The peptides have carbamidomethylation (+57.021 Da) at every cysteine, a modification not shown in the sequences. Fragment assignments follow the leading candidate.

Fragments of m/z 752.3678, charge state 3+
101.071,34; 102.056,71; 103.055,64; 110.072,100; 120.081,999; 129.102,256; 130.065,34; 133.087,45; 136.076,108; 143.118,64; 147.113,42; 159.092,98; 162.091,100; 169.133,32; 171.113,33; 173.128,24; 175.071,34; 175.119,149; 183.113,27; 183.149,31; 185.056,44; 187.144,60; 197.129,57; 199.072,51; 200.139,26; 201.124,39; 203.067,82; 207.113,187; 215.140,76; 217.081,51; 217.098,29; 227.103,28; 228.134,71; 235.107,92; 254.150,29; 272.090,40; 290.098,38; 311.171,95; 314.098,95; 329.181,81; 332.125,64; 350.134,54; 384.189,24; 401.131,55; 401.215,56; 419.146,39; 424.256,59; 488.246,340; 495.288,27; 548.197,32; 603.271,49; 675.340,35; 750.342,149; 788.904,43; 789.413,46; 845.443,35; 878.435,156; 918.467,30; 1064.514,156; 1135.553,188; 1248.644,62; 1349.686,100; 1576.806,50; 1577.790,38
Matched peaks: 102.056 -> imm. E, 120.081 -> imm. F, 143.118 -> internal-IG-CO, 159.092 -> imm. W, 171.113 -> internal-IG, 175.071 -> internal-SD-CO, 175.119 -> y1, 185.056 -> internal-SD-H2O, 187.144 -> internal-IT-CO, 197.129 -> internal-IT-H2O, 199.072 -> internal-SE-H2O, 203.067 -> internal-SD, 207.113 -> a2, 215.140 -> internal-IT, 217.081 -> internal-SE, 217.098 -> b2-H2O, 227.103 -> internal-PE, 228.134 -> internal-IGG, 235.107 -> b2, 272.090 -> internal-SDS-H2O, 290.098 -> internal-SDS, 329.181 -> internal-GGIT, 332.125 -> b3-H2O, 350.134 -> b3, 384.189 -> y3-NH3, 401.215 -> y3, 488.246 -> y4, 548.197 -> b5-H2O, 603.271 -> y5, 675.340 -> y11++, 750.342 -> y6, 788.904 -> y14++, 845.443 -> y15++, 878.435 -> y7, 1064.514 -> y8, 1135.553 -> y9, 1248.644 -> y10, 1349.686 -> y11, 1576.806 -> y14
Sequence: FSDSEIGGITIAWKFDSPER
Confidence: secure
Runners-up: n/a
PTMs: none; Elemental formula: C102H151N25O33; Monoisotopic mass: 2254.0906 Da; Precursor error: -4.0 ppm; Matched intensity: 73%; Backbone bonds with an ion: 14 of 19; Precursor neutral mass: 2254.082 Da; Stretches of unproven order: F1-S2, S4-E5, G7-I9, P18-E19

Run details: The sample originates from Homo sapiens. Recorded for this sample: material: peripheral blood mononuclear cells; treatment: inflammatory stimulation; extract: cytoplasmic protein fraction; method: Q Exactive, shotgun LC-MS/MS. Digestion of the proteins employed trypsin. Peptides were fragmented with HCD.